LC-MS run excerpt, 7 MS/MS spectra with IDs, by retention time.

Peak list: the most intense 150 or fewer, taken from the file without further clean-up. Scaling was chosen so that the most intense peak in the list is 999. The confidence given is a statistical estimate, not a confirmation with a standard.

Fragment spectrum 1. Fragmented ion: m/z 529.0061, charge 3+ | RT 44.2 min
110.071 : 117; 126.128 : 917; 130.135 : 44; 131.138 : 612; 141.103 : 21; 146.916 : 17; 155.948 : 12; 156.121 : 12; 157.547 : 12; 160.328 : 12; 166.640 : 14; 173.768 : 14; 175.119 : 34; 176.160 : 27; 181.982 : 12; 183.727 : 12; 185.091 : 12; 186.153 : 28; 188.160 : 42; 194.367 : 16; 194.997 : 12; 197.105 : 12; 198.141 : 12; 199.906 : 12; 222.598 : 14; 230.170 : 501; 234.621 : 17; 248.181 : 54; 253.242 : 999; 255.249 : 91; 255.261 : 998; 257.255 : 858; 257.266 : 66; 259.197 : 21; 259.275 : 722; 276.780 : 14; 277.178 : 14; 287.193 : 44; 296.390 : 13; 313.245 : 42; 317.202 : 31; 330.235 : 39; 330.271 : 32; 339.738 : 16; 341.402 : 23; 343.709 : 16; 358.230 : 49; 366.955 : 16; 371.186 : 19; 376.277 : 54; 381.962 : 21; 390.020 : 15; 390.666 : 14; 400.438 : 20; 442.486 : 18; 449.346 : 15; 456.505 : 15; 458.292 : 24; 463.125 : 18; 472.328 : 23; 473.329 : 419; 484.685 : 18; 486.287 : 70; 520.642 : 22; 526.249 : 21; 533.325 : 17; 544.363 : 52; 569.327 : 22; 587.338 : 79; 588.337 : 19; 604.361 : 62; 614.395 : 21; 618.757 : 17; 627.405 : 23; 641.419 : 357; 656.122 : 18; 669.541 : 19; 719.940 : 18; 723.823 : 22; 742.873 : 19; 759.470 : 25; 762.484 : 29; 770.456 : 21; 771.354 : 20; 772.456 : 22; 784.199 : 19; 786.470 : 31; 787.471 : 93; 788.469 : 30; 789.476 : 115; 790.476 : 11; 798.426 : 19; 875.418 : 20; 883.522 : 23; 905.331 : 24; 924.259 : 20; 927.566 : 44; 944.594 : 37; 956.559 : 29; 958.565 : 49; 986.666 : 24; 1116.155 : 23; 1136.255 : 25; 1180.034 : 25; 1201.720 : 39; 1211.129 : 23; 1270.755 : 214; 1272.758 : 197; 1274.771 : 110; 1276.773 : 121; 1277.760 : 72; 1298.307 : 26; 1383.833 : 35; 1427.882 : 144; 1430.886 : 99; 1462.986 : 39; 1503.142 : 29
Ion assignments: 376.28 y1 +K[TMT6plex]; 473.33 y2 +P; 544.36 y3 +A; 641.42 y4 +P; 614.40 y7^2 +QTK[TMT6plex]; 287.19 b1 +[TMT6plex]-G; 358.23 b2 +A; 486.29 b3 +Q; 587.34 b4 +T; 944.59 b5 +K[TMT6plex]; 569.33 b4-H2O; 927.57 b5-NH3; 259.20 a1; 330.24 a2; 458.29 a3; 230.17 whole tag; 126.13 reporter ion; 130.14 reporter ion; 131.14 reporter ion; 588.34 b4 M+1
Interpretation: [TMT6plex]-GAQTK[TMT6plex]PAPK[TMT6plex] [confident, 99%]

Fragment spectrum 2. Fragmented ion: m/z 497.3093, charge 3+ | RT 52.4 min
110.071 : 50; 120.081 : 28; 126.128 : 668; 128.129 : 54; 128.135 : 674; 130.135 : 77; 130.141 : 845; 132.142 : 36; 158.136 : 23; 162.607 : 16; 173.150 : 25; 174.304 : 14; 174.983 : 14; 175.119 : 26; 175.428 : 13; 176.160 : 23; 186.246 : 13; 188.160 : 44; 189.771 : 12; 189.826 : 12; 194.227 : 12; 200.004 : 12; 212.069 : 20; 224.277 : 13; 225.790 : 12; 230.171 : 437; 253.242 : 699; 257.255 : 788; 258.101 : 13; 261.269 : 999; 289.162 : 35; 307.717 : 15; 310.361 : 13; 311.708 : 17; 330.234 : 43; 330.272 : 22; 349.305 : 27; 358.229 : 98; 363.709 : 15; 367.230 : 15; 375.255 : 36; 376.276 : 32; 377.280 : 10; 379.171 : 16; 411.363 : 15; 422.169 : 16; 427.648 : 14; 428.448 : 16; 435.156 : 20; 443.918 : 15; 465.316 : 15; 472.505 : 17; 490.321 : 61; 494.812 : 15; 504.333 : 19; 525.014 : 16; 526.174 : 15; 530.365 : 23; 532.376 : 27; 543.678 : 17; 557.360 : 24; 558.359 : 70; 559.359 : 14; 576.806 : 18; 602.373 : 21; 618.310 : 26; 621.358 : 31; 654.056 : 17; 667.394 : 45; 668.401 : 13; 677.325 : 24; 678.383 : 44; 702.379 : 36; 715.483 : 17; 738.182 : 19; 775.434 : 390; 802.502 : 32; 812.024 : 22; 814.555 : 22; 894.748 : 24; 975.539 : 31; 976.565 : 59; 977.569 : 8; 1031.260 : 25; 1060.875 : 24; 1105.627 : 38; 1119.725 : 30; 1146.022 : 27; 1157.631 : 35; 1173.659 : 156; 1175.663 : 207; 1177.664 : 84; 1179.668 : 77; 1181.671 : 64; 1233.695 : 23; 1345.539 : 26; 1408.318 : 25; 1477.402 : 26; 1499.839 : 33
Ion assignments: 376.28 y1 +K[TMT6plex]; 490.32 y3 +GG; 621.36 y4 +M; 678.38 y5 +G; 775.43 y6 +P; 358.23 b1 +[TMT6plex]-Q; 715.48 b2 +K[TMT6plex]; 330.23 a1; 230.17 whole tag; 126.13 reporter ion; 128.13 reporter ion; 128.14 reporter ion; 130.14 reporter ion; 130.14 reporter ion; 377.28 y1 M+1
Interpretation: [TMT6plex]-QK[TMT6plex]PGMGGK[TMT6plex] [probable, 90%]

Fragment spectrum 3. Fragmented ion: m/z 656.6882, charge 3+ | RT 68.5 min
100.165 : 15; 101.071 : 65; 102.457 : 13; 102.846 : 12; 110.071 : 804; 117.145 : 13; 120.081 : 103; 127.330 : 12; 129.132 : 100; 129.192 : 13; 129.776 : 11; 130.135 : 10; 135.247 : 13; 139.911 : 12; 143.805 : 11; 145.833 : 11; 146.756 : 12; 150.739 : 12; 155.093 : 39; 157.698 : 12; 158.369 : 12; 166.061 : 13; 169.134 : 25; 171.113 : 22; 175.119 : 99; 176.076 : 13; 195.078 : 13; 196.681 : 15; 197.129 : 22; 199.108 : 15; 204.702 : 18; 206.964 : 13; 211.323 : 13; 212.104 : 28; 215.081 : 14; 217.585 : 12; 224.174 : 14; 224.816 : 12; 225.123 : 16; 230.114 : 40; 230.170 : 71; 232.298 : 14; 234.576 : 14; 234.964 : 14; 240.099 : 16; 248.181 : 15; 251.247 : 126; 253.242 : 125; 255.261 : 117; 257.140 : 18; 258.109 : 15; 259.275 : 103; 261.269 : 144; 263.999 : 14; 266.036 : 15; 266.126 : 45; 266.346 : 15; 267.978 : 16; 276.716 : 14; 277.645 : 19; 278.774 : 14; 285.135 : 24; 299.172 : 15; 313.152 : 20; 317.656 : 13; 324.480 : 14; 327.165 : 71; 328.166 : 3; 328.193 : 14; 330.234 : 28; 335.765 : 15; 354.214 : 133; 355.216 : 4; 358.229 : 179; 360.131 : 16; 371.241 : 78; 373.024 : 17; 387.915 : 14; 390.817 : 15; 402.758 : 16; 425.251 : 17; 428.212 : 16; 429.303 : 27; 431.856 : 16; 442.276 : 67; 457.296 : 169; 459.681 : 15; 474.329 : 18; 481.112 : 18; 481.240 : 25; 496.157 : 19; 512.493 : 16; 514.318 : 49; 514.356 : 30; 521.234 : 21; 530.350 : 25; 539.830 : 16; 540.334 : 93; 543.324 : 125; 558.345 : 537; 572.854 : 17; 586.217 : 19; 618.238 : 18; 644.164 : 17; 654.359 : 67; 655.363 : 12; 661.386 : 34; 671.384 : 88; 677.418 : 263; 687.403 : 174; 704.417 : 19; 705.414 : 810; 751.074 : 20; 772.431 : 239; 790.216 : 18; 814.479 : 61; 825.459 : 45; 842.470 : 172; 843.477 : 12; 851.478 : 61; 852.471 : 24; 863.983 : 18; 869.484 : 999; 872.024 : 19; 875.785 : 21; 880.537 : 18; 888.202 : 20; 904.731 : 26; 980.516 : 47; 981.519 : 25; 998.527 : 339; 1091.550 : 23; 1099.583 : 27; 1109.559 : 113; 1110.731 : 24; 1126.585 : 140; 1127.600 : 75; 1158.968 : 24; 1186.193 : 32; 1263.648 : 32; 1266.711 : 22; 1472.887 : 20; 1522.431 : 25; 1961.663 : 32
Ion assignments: 175.12 y1 +R; 371.24 y3 +PV; 442.28 y4 +A; 543.32 y5 +T; 671.38 y6 +Q; 772.43 y7 +T; 869.48 y8 +P; 998.53 y9 +E; 1126.59 y10 +Q; 1263.65 y11 +H; 358.23 b1 +[TMT6plex]-Q; 457.30 b2 +V; 558.35 b3 +T; 705.41 b4 +F; 842.47 b5 +H; 1099.58 b7 +QE; 354.21 y3-NH3; 425.25 y4-NH3; 654.36 y6-NH3; 851.48 y8-H2O; 980.52 y9-H2O; 1109.56 y10-NH3; 540.33 b3-H2O; 687.40 b4-H2O; 330.23 a1; 429.30 a2; 530.35 a3; 677.42 a4; 814.48 a5; 169.13 internal PV-CO; 171.11 internal PT-CO; 197.13 internal PV; 199.11 internal PT; 212.10 internal TQ-H2O; 230.11 internal TQ; 240.10 internal QE-H2O; 257.14 internal FH-CO; 258.11 internal QE; 266.13 internal HQ; 285.14 internal FH; 327.17 internal PTQ; 428.21 internal PTQT; 101.07 imm Q; 110.07 imm H; 120.08 imm F; 230.17 whole tag; 129.13 reporter ion; 130.14 reporter ion; 328.17 internal PTQ M+1; 355.22 y3-NH3 M+1; 655.36 y6-NH3 M+1; 843.48 b5 M+1; 981.52 y9-H2O M+1
Interpretation: [TMT6plex]-QVTFHQEPTQTAPVR [confident, 99%]

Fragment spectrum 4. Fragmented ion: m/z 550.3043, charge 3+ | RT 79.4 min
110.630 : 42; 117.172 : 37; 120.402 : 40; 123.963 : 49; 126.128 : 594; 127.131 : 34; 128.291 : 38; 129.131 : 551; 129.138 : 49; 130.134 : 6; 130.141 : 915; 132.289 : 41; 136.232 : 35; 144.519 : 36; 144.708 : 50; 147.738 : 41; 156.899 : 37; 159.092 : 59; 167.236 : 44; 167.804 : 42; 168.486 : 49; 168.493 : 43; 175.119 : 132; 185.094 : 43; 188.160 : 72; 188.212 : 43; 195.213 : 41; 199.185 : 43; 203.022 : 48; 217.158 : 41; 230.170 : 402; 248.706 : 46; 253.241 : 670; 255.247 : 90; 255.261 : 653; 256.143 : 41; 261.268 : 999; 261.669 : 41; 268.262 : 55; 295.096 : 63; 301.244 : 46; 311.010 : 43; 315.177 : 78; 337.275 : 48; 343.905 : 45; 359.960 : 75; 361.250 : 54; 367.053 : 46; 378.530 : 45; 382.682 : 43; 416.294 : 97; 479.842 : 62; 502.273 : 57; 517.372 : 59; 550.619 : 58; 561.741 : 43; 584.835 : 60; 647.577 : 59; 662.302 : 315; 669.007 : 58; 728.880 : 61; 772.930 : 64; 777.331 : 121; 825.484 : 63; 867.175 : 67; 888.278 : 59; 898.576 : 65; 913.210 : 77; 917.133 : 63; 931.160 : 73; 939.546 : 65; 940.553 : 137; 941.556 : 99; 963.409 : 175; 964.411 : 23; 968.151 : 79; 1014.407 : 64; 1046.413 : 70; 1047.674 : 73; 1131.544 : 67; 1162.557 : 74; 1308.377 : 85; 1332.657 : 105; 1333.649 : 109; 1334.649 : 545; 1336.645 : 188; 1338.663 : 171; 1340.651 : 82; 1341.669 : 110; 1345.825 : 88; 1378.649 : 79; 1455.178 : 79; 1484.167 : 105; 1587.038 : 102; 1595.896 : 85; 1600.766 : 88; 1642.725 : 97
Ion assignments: 175.12 y1 +R; 502.27 y5; 662.30 y6 +C[Carbamidomethyl]; 777.33 y7 +D; 963.41 y8 +W; 301.24 a1; 159.09 imm W; 230.17 whole tag; 126.13 reporter ion; 127.13 reporter ion; 129.13 reporter ion; 129.14 reporter ion; 130.13 reporter ion; 130.14 reporter ion; 964.41 y8 M+1
Interpretation: [TMT6plex]-VK[TMT6plex]WDC[Carbamidomethyl]GNVGR [probable, 90%]

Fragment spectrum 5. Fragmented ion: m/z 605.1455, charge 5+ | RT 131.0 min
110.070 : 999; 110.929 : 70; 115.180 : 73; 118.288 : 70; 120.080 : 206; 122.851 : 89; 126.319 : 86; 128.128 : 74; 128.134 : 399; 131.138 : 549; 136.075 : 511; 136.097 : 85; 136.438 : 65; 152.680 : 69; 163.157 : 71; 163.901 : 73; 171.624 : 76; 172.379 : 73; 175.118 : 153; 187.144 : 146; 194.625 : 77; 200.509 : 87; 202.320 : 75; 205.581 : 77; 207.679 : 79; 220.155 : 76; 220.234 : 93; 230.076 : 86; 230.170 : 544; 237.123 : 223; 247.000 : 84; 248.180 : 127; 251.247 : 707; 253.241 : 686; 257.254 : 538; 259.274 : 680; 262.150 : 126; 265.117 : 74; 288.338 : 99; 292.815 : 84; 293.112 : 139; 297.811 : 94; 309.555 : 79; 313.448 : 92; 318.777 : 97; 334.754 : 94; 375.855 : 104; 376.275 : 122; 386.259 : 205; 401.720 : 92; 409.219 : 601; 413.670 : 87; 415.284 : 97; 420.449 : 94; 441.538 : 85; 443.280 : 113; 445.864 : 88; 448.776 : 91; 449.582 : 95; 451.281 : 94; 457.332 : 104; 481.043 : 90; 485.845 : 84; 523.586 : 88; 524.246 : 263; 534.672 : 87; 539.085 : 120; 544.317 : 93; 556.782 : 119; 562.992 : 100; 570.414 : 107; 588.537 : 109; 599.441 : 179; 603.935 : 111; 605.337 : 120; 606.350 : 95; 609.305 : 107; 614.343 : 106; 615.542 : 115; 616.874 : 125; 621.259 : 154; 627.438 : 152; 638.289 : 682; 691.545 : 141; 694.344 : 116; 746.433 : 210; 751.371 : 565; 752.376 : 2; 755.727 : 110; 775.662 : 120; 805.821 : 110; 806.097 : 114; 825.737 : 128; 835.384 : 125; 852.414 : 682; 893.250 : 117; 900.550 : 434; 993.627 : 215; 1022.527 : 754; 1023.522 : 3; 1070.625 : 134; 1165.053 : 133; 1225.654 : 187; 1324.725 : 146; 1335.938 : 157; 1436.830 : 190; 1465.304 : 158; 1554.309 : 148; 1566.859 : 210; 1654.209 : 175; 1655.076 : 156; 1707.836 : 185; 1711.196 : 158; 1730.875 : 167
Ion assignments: 175.12 y1 +R; 262.15 y2 +S; 409.22 y3 +F; 524.25 y4 +D; 638.29 y5 +N; 751.37 y6 +I; 852.41 y7 +T; 1022.53 y9 +GL; 900.55 b4; 621.26 y5-NH3; 835.38 y7-NH3; 570.41 internal IVK[TMT6plex]; 627.44 internal IVK[TMT6plex]G; 110.07 imm H; 120.08 imm F; 136.08 imm Y; 230.17 whole tag; 128.13 reporter ion; 128.13 reporter ion; 131.14 reporter ion; 752.38 y6 M+1; 1023.52 y9 M+1
Interpretation: [TMT6plex]-TK[TMT6plex]PDHTYEIVK[TMT6plex]GLTINDFSR [probable, 90%]

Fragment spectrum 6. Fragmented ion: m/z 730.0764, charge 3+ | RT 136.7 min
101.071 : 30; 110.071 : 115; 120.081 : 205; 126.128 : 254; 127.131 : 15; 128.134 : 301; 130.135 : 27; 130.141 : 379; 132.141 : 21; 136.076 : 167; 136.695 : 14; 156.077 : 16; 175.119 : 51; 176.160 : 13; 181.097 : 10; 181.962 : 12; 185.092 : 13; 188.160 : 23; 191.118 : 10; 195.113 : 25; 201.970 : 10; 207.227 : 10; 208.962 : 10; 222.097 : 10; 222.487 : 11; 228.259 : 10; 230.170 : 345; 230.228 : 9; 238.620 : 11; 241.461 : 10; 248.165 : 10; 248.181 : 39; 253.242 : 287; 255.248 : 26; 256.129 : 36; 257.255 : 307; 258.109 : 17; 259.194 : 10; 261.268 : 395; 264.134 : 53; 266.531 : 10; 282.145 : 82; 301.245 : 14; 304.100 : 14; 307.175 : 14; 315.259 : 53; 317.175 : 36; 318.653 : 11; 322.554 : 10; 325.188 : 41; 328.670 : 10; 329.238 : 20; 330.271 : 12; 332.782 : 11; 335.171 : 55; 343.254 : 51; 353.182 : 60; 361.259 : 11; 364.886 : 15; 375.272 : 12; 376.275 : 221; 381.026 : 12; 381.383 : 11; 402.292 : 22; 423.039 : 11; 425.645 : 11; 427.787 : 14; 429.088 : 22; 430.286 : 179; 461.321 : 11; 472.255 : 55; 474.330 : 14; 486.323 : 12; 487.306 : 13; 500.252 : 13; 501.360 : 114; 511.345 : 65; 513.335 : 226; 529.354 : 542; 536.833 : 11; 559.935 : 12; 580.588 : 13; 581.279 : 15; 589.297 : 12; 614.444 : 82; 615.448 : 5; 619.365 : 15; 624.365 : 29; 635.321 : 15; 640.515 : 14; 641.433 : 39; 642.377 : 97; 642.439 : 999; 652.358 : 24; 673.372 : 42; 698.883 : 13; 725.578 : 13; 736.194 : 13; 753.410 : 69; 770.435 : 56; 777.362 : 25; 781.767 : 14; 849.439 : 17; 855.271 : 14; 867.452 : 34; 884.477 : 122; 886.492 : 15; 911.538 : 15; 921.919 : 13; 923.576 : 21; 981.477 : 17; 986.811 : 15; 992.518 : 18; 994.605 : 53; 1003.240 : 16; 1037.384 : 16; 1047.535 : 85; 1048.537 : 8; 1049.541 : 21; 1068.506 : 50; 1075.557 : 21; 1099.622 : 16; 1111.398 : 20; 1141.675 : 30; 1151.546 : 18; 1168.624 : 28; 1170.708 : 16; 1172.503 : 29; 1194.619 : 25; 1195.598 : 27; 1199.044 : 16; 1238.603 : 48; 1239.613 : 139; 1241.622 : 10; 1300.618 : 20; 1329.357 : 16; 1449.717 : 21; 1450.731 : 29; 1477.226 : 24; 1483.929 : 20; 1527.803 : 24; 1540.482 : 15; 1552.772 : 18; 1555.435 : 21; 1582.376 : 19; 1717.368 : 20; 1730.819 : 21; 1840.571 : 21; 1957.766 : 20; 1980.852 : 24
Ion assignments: 376.28 y1 +K[TMT6plex]; 513.34 y2 +H; 642.38 y3 +E; 770.44 y4 +Q; 884.48 y5 +N; 1047.54 y6 +Y; 1194.62 y7 +F; 343.25 b1 +[TMT6plex]-L; 430.29 b2 +S; 529.35 b3 +V; 642.44 b4 +I; 923.58 b7 +PPS; 994.61 b8 +A; 1141.68 b9 +F; 624.37 y3-H2O; 753.41 y4-NH3; 867.45 y5-NH3; 589.30 y7-NH3^2; 511.35 b3-H2O; 315.26 a1; 402.29 a2; 501.36 a3; 614.44 a4; 185.09 internal PS; 195.11 internal PP; 256.13 internal PSA; 258.11 internal QE; 264.13 internal PPS-H2O; 282.15 internal PPS; 353.18 internal PPSA; 500.25 internal PPSAF; 101.07 imm Q; 110.07 imm H; 120.08 imm F; 136.08 imm Y; 230.17 whole tag; 126.13 reporter ion; 127.13 reporter ion; 128.13 reporter ion; 130.14 reporter ion; 130.14 reporter ion; 615.45 a4 M+1; 1048.54 y6 M+1
Interpretation: [TMT6plex]-LSVIPPSAFYNQEHK[TMT6plex] [confident, 99%]

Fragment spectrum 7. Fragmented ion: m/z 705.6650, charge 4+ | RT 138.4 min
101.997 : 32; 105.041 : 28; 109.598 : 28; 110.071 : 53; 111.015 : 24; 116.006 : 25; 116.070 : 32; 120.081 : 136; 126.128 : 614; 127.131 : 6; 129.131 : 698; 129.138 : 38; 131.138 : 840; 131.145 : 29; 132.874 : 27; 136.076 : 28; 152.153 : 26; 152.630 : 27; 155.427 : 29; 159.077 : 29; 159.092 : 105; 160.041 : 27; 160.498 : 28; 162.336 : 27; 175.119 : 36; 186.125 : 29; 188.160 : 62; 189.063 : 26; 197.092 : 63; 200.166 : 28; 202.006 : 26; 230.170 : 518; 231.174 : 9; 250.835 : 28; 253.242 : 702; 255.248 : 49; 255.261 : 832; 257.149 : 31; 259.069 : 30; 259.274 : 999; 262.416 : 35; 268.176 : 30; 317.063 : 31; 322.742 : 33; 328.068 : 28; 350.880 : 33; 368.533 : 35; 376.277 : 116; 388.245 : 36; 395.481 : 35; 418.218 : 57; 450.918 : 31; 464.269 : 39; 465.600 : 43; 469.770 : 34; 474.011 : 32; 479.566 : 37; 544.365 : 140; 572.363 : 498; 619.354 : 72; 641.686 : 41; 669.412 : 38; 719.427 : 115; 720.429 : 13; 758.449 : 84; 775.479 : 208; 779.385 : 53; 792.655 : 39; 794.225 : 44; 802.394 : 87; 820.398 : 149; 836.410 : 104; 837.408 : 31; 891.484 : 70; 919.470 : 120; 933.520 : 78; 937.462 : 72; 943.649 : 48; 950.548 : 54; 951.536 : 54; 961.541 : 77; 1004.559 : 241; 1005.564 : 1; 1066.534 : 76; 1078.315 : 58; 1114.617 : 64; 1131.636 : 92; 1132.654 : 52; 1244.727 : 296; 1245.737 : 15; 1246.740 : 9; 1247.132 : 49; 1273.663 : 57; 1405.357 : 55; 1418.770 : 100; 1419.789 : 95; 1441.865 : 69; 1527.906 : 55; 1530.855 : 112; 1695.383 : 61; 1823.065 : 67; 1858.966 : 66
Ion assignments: 376.28 y1 +K[TMT6plex]; 775.48 y4 +WGR; 388.25 y4^2; 961.54 y6 +AD; 1131.64 y8 +GL; 1244.73 y9 +I; 572.36 b3 +[Acetyl]-TAK[TMT6plex]; 669.41 b4 +P; 933.52 b6 +TY; 758.45 y4-NH3; 1114.62 y8-NH3; 197.09 b2-H2O; 116.07 a1; 544.37 a3; 719.43 internal K[TMT6plex]PTY; 136.08 imm Y; 159.09 imm W; 230.17 whole tag; 126.13 reporter ion; 127.13 reporter ion; 129.13 reporter ion; 129.14 reporter ion; 131.14 reporter ion; 131.15 reporter ion; 231.17 whole tag M+1; 720.43 internal K[TMT6plex]PTY M+1; 1245.74 y9 M+1; 1246.74 y9 M+2
Interpretation: [Acetyl]-TAK[TMT6plex]PTYK[TMT6plex]VADIGLADWGRK[TMT6plex] [probable, 90%]

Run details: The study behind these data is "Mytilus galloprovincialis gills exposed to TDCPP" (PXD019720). In terms of species, the sample is from Mytilus galloprovincialis. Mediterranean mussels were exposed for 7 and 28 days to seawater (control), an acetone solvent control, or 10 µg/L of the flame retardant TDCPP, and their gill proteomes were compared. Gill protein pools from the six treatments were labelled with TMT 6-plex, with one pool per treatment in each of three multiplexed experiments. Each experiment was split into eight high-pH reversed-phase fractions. Experimental condition: run type: fraction series; material: gills; mixed conditions: control, solvent control (acetone) and TDCPP 10 µg/L at 7 and 28 days; extract: high pH reversed-phase peptide fraction; fraction: fraction 7. The digest was prepared with trypsin. Spectrometer: LTQ Orbitrap Elite.